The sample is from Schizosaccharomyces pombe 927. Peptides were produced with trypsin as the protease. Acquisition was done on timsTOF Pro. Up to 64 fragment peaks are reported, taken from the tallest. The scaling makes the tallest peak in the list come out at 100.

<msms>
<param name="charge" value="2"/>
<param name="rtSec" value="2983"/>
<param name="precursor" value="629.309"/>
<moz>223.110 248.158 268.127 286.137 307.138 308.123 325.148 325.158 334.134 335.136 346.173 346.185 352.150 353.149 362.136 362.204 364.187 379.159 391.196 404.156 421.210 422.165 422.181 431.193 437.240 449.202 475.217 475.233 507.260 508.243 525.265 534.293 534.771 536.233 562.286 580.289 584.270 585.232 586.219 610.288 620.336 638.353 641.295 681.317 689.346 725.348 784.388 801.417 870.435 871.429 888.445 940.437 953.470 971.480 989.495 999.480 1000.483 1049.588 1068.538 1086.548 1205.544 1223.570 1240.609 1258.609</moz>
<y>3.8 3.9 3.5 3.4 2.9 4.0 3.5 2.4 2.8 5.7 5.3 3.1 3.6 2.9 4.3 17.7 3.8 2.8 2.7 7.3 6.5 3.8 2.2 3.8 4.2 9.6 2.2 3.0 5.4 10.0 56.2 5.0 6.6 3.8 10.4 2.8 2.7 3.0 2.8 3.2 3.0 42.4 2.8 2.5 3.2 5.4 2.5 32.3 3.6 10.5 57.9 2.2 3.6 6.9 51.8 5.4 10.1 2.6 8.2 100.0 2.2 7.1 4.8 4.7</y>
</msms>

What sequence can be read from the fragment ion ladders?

Precursor m/z 629.309, charge 2+, neutral mass 1256.603 Da.

The y series is read from the C-terminus and starts from water plus a proton (19.018):
y2 248.158: +229.140 = possibly K + T (order not shown)
y3 362.204: +114.046 = N
y4 525.265: +163.061 = Y
y5 638.353: +113.088 = L/I
y6 801.417: +163.064 = Y
y7 888.445: +87.028 = S
y8 989.495: +101.050 = T
y9 1086.548: +97.053 = P
Subtracting the last y ion from MH+: 171.06 = possibly G + N (order not shown)

These singly charged ions give only part of the sequence: [171.06]PTSYLYN[229.140]. I and L are not distinguished.

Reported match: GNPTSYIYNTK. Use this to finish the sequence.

GN weighs 171.064, for the gap of 171.06.
TK weighs 229.143, for the gap of 229.140.
Total: 1256.604 Da calculated, 1256.603 Da from the precursor.

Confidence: 99%
Ions assigned: 248.158 -> y(2) | 352.150 -> internal TSY | 353.149 -> b(4)-NH3 | 362.204 -> y(3) | 364.187 -> internal SYI | 379.159 -> internal YNT | 391.196 -> internal IYN | 449.202 -> internal PTSY | 507.260 -> y(4)-H2O | 508.243 -> y(4)-NH3 | 525.265 -> y(4) | 534.771 -> y(9)-H2O++ | 562.286 -> internal PTSYI | 620.336 -> y(5)-H2O | 638.353 -> y(5) | 725.348 -> internal PTSYIY | 784.388 -> y(6)-NH3 | 801.417 -> y(6) | 870.435 -> y(7)-H2O | 871.429 -> y(7)-NH3 | 888.445 -> y(7) | 971.480 -> y(8)-H2O | 989.495 -> y(8) | 1068.538 -> y(9)-H2O | 1086.548 -> y(9)